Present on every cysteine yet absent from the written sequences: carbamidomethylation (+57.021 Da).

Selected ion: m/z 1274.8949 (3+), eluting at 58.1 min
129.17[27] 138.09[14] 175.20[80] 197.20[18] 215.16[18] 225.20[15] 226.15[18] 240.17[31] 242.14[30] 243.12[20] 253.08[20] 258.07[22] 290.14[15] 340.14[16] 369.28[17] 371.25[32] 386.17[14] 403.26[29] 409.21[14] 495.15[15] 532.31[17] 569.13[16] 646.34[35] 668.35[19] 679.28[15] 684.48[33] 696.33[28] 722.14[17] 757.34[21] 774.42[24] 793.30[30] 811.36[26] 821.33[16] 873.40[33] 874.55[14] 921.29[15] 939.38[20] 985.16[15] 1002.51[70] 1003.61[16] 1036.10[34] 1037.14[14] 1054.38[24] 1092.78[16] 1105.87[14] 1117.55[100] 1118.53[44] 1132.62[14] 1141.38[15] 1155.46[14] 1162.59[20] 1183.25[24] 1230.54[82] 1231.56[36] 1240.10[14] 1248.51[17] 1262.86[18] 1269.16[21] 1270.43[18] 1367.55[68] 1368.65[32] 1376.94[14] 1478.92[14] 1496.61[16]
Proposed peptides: {"ELN(deam)SNHDGADETSEKEQQEAIEHIDEVQNEIDR": "more likely than not, 70%", "ELNSN(deam)HDGADETSEKEQQEAIEHIDEVQNEIDR": "less likely, 25%"}
Source protein: Isoform 2 of Protein SET (SET, Q01105-2) | Observed mass: 3821.663 Da
Peak annotations for the leading candidate: 175.20 -> y(1), 215.16 -> a(2), 225.20 -> b(2)-18, 290.14 -> y(2), 340.14 -> b(3)-18, 386.17 -> y(3)-17, 403.26 -> y(3), 532.31 -> y(4), 646.34 -> y(5), 668.35 -> a(6), 679.28 -> b(6)-17, 684.48 -> y(11)^2, 696.33 -> b(6), 757.34 -> y(6)-17, 774.42 -> y(6), 793.30 -> b(7)-18, 811.36 -> b(7), 873.40 -> y(7), 874.55 -> y(7) isotope, 939.38 -> b(9), 1002.51 -> y(8), 1003.61 -> y(8) isotope, 1054.38 -> b(10), 1117.55 -> y(9), 1118.53 -> y(9) isotope, 1230.54 -> y(10), 1231.56 -> y(10) isotope, 1269.16 -> parent-18^3, 1270.43 -> y(21)^2, 1367.55 -> y(11), 1368.65 -> y(11) isotope, 1496.61 -> y(12)

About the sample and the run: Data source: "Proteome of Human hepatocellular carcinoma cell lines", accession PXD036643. The sample was taken from Homo sapiens. Proteomic profiling of nine commonly used hepatocellular carcinoma cell lines, with each cell line's digest fractionated by high-pH reversed-phase chromatography into six fractions and analysed by data-dependent LC-MS/MS. The aim is a proteome overview of the cell lines and a spectral library for DIA quantification. The runs here are the six fractions of one replicate of the HCCLM3 cell line. Cells lysed in T-PER with sonication, FASP trypsin digestion, high-pH reversed-phase tip fractionation into six fractions; nanoLC C18 80-min gradient on Orbitrap Fusion Lumos, DDA with HCD and ion-trap MS2. The sample: run type: fraction series; strain: HCCLM3; material: cultured cells; health: hepatocellular carcinoma; medium: DMEM with 10% fetal bovine serum; extract: whole-cell lysate tryptic peptides, high-pH reversed-phase fractionated; fraction: 1. Enzyme: trypsin. Acquired with HCD fragmentation. Expect fragment mass errors of up to 0.5 m/z.